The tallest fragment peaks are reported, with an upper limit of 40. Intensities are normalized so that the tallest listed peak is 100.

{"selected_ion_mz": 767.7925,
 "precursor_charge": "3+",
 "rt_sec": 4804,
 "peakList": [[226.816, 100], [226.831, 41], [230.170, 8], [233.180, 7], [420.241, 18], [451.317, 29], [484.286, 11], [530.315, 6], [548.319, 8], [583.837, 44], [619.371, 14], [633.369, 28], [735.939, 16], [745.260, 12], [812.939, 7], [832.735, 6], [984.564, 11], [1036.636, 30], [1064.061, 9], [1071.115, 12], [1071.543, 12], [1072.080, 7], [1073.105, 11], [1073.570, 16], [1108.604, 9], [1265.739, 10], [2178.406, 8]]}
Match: [+304.2071]-N[+0.9840]K[+304.2071]DQAVPFDLIK[+304.2071]
Match probability: 99%
Calculated monoisotopic mass: 2300.3562 Da
Precursor error: -0.2 ppm
Bonds covered: 7 of 11
From protein: Peptidyl-dipeptidase (dcp, Q6MII6)
Protein positions: 13-24
Protein's organism: Bdellovibrio bacteriovorus
Precursor neutral mass: 2300.356 Da
Residues whose order the peaks leave open: K2-D3, P7-D9
Peak labels:
mz,ion
420.241,b1
451.317,y1
484.286,b3^2+
548.319,b4^2+
583.837,b5^2+
633.369,b6^2+
812.939,b9^2+
1036.636,y6
1265.739,b6

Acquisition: The peptides result from digestion with trypsin. MS instrument: Orbitrap Fusion Lumos.